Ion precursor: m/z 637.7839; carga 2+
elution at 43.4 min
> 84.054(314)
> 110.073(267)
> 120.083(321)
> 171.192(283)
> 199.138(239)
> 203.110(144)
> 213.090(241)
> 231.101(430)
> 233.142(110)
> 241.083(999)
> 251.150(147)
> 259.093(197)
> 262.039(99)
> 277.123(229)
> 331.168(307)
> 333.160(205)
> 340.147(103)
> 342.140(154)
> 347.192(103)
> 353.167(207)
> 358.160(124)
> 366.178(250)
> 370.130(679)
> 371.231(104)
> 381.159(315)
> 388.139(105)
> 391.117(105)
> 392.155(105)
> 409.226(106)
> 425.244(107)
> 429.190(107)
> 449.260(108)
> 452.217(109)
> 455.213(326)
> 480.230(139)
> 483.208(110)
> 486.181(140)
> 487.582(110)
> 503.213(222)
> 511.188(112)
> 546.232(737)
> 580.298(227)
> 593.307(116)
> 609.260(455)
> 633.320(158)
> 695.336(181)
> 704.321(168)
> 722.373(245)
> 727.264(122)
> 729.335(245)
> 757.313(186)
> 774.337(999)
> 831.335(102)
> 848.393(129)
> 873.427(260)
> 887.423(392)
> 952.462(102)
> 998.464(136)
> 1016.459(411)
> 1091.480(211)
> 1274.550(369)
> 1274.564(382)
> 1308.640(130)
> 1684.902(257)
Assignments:
  546.232 y4
  774.337 y6
  887.423 y7
  1016.459 y8
  259.093 b2
  388.139 b3
  729.335 b6
  277.123 y2-H2O
  757.313 y6-NH3
  998.464 y8-H2O
  241.083 b2-H2O
  370.130 b3-H2O
  483.208 b4-H2O
  848.393 b7-H2O
  1091.480 b9-H2O
  231.101 a2
  1274.550 parent
  251.150 internal-IH
  358.160 internal-EID
  366.178 internal-DIH
  110.073 imm(H)
  120.083 imm(F)
Proposed peptide: EEEIDIHNEF (confidence 90%)
Molecular formula: C55H79N13O22; Error: +5.5 ppm; Explained intensity: 50%; Taxon: Homo sapiens; Neutral mass: 1273.553 Da

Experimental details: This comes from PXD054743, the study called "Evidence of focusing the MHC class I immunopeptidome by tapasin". Derived from Homo sapiens. Conditions of this sample: strain: LCL 721.220; material: B-lymphoblast cell line; genotype: HLA-B*44:05 with tapasin; extract: MHC class I immunoaffinity purified peptides, acid eluted; fraction: 6. Undigested sample; no protease applied. Instrument of acquisition: TripleTOF 5600.